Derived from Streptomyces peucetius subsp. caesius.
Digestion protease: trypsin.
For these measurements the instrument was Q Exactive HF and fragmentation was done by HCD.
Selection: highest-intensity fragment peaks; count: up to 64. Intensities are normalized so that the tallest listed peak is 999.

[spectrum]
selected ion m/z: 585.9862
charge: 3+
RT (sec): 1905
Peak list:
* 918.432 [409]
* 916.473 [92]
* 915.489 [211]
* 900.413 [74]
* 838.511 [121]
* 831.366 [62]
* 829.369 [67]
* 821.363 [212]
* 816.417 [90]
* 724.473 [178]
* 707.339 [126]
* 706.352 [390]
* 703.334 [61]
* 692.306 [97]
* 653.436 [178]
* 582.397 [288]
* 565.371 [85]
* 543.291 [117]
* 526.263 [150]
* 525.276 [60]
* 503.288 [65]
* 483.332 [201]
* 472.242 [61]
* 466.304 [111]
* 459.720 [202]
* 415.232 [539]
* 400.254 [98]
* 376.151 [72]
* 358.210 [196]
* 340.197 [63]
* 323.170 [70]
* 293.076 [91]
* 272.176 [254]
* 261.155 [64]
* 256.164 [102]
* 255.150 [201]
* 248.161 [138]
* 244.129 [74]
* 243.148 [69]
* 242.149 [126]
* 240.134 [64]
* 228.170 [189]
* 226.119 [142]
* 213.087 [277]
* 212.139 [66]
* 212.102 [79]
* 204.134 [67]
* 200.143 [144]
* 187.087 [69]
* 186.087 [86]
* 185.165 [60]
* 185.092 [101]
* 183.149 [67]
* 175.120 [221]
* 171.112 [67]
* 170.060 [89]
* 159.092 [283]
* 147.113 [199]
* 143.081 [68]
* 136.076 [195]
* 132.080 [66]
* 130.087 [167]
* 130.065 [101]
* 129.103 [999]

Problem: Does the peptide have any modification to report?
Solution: No, none to report.

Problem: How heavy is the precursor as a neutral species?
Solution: Evaluating 3 × (m/z − 1.00728) gives 1754.937 Da.

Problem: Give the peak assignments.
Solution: {"y1": 147.113, "y2": 261.155, "y3": 358.210, "y4": 415.232, "y5": 543.291, "y6": 706.352, "y8": 918.432, "y8++": 459.720, "b4": 483.332, "b5": 582.397, "b6": 653.436, "b7": 724.473, "b8": 838.511, "y1-H2O": 129.103, "y1-NH3": 130.087, "y2-NH3": 244.129, "y3-H2O": 340.197, "y5-NH3": 526.263, "y8-H2O": 900.413, "b4-NH3": 466.304, "b5-NH3": 565.371, "int. AA": 143.081, "int. VA": 171.112, "int. PD-CO": 185.092, "int. AN": 186.087, "int. NP": 212.102, "int. PD": 213.087, "int. IQ": 242.149, "int. PDY": 376.151, "imm Y": 136.076}

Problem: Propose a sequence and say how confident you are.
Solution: KLIQVAANPDYQGPNK (prob. 99%)

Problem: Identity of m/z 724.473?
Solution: m/z 724.473 represents b7, namely the first 7 residues (KLIQVAA), charge 1+.

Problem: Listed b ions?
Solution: b4, b5, b6, b7 and b8.

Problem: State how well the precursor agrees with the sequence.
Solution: Calculated m/z: 585.9845; error: +3.0 ppm.

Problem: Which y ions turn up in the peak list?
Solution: y1, y2, y3, y4, y5, y6 and y8.